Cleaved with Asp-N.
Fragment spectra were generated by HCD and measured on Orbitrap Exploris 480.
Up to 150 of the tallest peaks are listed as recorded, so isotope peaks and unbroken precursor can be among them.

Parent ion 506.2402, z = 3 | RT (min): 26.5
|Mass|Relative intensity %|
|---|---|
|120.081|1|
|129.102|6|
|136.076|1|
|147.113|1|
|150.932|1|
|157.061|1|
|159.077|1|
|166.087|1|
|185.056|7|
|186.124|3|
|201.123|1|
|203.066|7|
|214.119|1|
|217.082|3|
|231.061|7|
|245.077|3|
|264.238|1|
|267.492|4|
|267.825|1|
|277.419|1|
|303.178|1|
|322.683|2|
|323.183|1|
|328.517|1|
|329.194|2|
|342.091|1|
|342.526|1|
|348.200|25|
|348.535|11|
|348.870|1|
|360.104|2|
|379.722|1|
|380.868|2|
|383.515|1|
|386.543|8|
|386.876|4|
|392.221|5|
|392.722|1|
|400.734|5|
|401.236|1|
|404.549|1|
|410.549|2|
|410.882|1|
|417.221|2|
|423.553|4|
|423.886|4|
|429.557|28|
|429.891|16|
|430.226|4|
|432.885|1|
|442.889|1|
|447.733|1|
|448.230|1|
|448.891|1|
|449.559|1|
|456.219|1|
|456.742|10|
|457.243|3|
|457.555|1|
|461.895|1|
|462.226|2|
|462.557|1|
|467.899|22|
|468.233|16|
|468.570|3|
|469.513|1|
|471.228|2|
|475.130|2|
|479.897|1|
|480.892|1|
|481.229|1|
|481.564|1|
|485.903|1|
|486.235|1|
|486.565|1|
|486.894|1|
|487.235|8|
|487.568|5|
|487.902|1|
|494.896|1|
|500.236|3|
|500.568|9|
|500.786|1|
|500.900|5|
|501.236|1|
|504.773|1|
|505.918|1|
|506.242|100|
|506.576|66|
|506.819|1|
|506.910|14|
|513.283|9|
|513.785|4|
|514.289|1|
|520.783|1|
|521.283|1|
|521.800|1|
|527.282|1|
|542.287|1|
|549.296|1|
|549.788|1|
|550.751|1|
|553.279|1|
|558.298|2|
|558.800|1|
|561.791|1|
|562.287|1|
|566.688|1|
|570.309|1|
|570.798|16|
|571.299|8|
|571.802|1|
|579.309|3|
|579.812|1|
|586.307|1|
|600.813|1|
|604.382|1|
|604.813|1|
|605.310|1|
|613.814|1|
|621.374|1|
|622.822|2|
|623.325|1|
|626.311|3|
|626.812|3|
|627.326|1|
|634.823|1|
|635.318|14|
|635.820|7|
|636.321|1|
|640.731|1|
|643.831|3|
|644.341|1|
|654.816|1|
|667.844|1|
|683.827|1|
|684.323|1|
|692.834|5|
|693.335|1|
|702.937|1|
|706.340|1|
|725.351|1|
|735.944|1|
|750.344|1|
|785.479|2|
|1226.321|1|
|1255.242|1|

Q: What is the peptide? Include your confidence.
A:
* DDEDLERARNARG [high]

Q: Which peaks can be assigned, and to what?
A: 303.178 = y3; 417.221 = y4; 322.683 = y6++; 400.734 = y7++; 521.800 = y9++; 579.309 = y10++; 386.543 = y10+++; 643.831 = y11++; 429.557 = y11+++; 467.899 = y12+++; 231.061 = b2; 360.104 = b3; 475.130 = b4; 550.751 = b9++; 392.221 = y7-NH3++; 456.742 = y8-NH3++; 513.283 = y9-NH3++; 570.309 = y10-H2O++; 570.798 = y10-NH3++; 634.823 = y11-H2O++; 635.318 = y11-NH3++; 692.834 = y12-NH3++; 342.091 = b3-H2O; 203.066 = a2; 500.236 = parent-H2O+++; 500.568 = parent-NH3+++; 506.242 = parent+++; 323.183 = y6++ iso1; 386.876 = y10+++ iso1; 392.722 = y7-NH3++ iso1; 401.236 = y7++ iso1; 429.891 = y11+++ iso1; 430.226 = y11+++ iso2; 457.243 = y8-NH3++ iso1; 468.233 = y12+++ iso1; 468.570 = y12+++ iso2; 500.900 = parent-NH3+++ iso1; 501.236 = parent-NH3+++ iso2; 506.576 = parent+++ iso1; 506.910 = parent+++ iso2; 513.785 = y9-NH3++ iso1; 514.289 = y9-NH3++ iso2; 571.299 = y10-NH3++ iso1; 571.802 = y10-NH3++ iso2; 579.812 = y10++ iso1; 635.820 = y11-NH3++ iso1; 636.321 = y11-NH3++ iso2; 693.335 = y12-NH3++ iso1